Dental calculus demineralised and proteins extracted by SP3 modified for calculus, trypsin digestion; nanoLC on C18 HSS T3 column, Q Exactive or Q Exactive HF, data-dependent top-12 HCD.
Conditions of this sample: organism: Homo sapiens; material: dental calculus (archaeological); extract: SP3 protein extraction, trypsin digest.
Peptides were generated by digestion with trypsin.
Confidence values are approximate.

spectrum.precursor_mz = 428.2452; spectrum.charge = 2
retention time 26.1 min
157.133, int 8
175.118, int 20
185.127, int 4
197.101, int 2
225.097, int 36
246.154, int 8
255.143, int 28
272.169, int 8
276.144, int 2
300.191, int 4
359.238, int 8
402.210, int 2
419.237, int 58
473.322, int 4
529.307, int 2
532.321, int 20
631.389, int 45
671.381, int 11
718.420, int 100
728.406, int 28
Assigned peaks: 175.12 y1; 272.17 y2; 419.24 y3; 532.32 y4; 631.39 y5; 718.42 y6; 225.10 b2; 255.14 y2-NH3; 402.21 y3-NH3; 197.10 a2; 300.19 internal-SVL
Peptide matches:
1. HSVLFPR [0.99]
PTMs: none
Error: -0.5 ppm
Bonds covered: 6 of 6
Measured neutral mass: 854.476 Da